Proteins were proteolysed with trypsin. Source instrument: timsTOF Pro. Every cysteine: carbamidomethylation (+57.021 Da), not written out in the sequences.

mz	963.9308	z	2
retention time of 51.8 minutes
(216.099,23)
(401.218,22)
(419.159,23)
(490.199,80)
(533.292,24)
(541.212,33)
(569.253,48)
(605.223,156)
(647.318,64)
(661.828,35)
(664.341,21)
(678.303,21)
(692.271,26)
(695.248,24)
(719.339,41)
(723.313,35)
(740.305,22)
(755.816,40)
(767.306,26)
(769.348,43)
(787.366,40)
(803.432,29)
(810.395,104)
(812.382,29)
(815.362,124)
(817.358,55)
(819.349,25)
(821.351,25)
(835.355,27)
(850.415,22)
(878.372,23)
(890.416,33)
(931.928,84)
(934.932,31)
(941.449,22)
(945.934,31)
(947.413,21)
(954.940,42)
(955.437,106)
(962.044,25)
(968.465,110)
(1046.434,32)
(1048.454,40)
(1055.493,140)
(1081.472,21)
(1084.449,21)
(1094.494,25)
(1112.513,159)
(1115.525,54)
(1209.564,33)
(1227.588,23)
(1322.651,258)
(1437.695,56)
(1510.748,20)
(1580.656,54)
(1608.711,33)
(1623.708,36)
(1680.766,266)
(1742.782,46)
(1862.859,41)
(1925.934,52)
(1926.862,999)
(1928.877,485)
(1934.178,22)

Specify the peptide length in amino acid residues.
19 residues in total.

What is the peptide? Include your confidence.
M[Oxidation]VGN[Deamidated]ADPIGSSAYNDALSK [0.98]

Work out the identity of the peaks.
{"b4": 419.159, "b5": 490.199, "y5": 533.292, "b6": 605.223, "y13^2": 661.828, "y14^2": 719.339, "a8": 787.366, "y7": 810.395, "y16^2": 812.382, "b8": 815.362, "y18^2": 890.416, "precursor-H2O^2": 954.940, "precursor-NH3^2": 955.437, "y9": 968.465, "b11": 1046.434, "y10": 1055.493, "y11-H2O": 1094.494, "y11": 1112.513, "y13": 1322.651, "y14": 1437.695, "b16": 1580.656, "y17": 1680.766, "precursor": 1926.862}

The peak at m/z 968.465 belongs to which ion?
The peak at m/z 968.465 is the ion y9, which here means the last 9 residues (SAYNDALSK), charge 1+.

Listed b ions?
b4, b5, b6, b8, b11 and b16.

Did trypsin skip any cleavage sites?
No missed cleavages.